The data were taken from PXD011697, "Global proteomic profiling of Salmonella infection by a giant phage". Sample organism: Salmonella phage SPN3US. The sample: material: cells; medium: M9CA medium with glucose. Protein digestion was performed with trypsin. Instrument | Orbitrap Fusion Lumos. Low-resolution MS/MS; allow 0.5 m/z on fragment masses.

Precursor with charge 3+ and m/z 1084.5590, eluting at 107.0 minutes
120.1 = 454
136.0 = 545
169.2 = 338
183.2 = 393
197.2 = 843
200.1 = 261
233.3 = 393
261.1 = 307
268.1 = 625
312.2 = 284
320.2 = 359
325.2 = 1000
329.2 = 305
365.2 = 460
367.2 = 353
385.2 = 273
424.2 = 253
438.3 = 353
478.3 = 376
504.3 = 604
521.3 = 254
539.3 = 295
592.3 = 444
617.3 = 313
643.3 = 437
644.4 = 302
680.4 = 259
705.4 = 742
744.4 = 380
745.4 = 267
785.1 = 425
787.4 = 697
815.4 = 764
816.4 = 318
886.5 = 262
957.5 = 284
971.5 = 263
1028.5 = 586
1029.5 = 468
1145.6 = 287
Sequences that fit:
1) (+26)-IGAPLNITGLTDYAQEPYYSTAVGLLHYGK (possible)
Marked peaks:
- y3, 367.2
- y4, 504.3
- y5, 617.3
- y7, 787.4
- y8, 886.5
- y9, 957.5
- y11, 1145.6
- y14(2+), 785.1
- b2, 197.2
- b3, 268.1
- b4, 365.2
- b5, 478.3
- b6, 592.3
- b7, 705.4
- b11(2+), 539.3
- a2, 169.2
- Imm-Y, 136.0